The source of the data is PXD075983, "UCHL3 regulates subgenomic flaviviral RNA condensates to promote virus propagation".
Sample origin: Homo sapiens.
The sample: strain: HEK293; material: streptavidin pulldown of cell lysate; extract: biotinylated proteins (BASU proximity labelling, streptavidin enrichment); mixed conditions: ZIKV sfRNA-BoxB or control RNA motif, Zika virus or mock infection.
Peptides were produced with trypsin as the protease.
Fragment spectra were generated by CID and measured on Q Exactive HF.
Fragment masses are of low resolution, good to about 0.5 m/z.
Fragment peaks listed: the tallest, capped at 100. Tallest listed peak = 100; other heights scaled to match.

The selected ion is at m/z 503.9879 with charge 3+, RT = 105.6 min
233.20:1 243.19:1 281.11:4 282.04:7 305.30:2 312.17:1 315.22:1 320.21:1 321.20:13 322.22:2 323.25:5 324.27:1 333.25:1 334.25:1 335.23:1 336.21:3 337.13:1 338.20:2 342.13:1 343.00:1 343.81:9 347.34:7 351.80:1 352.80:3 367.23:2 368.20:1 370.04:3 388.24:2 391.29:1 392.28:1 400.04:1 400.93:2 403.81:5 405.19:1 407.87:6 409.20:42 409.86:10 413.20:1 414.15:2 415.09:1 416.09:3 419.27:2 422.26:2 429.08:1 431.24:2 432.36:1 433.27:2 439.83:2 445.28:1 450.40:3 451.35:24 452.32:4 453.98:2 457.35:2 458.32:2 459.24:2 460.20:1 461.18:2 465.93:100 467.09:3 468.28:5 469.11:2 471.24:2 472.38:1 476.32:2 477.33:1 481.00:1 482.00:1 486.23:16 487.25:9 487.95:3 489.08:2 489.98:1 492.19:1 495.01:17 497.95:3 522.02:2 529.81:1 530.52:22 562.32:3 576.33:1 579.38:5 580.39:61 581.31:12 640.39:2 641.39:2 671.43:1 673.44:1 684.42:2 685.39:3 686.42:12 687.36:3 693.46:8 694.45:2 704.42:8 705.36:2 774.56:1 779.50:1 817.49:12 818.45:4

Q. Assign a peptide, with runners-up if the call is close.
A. [TMTpro]-SIAQLIEK[TMTpro]
How sure: high, 99%

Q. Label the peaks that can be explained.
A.
| m/z | ion |
|---|---|
| 343.81 | b4-H2O 2+ |
| 352.80 | b4 2+ |
| 403.81 | y4 2+ |
| 409.20 | b5 2+ |
| 451.35 | y1 |
| 452.32 | y1 isotope |
| 465.93 | b6 2+ |
| 530.52 | b7 2+ |
| 562.32 | y2-H2O |
| 580.39 | y2 |
| 581.31 | y2 isotope |
| 686.42 | b4-H2O |
| 693.46 | y3 |
| 694.45 | y3 isotope |
| 704.42 | b4 |
| 705.36 | b4 isotope |
| 817.49 | b5 |
| 818.45 | b5 isotope |